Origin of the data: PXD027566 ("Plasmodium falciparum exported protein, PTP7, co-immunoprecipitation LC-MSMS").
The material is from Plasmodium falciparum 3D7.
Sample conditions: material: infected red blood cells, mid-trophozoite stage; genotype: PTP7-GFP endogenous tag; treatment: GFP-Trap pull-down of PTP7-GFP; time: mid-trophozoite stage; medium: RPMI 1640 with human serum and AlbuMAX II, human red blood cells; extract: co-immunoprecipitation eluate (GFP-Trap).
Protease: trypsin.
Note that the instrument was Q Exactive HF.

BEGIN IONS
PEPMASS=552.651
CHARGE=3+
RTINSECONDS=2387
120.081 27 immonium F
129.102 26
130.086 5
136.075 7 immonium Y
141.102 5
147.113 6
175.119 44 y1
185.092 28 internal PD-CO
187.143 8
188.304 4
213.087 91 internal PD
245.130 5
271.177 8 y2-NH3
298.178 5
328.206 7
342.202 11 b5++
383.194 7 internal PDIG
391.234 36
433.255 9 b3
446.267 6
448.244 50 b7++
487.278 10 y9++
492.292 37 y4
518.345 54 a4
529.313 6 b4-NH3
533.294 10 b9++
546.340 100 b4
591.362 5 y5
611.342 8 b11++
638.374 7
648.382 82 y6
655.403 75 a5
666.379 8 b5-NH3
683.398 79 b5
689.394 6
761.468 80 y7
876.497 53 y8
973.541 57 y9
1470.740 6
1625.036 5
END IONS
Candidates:
- RLYLHPDIGVGFLR (almost certain)
Mods: none
Calculated mass: 1654.9307 Da
Bonds covered: 10 of 13
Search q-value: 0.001
Species: Plasmodium falciparum
Observed mass: 1654.931 Da
Residues whose order the peaks leave open: R1-Y3, F12-L13